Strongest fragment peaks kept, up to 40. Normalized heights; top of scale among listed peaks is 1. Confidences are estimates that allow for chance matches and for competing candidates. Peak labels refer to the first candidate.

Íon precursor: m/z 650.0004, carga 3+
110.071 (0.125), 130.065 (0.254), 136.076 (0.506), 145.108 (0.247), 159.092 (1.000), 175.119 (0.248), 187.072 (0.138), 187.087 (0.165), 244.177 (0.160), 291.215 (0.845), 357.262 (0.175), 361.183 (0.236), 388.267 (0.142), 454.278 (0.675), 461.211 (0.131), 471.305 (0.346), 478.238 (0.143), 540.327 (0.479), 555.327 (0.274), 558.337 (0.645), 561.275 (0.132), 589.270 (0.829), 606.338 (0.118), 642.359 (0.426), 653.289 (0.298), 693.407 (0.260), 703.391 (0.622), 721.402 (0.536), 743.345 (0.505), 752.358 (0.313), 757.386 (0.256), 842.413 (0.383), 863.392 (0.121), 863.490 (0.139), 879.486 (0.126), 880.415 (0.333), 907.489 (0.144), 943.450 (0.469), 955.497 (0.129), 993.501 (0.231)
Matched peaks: 175.119 is y1+ +R, 361.183 is y3+ +GE, 653.289 is y5+ +YE, 752.358 is y6+ +V, 880.415 is y7+ +Q, 993.501 is y8+ +I, 461.211 is b3+ +(itraq4)-SDN, 589.270 is b4+ +Q, 743.345 is b6+ +PG, 842.413 is b7+ +V, 955.497 is b8+ +L, 863.392 is y7-NH3+, 561.275 is a4+, 136.076 is immonium Y, 145.108 is intact tag
Peptide call: (itraq4)-SDNQPGVLIQVYEGER
Chance of being right: 99%
Modifications: an iTRAQ 4-plex tag on the N-terminus; Formula: C81[13C]3H134N23[15N]O29; Theoretical neutral mass: 1946.9820 Da; Error: -1.3 ppm; Cleavage: one end was not made by the enzyme; Order not shown by the fragments: S1-N3, P5-G6, Y12-E13, G14-E15

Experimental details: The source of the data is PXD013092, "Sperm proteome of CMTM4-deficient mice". Sample source (organism): Mus musculus. Recorded for this sample: material: sperm; itraq mix: Cmtm4 knockout and wild type. The peptides come from proteins digested with trypsin. Data acquired on Q Exactive.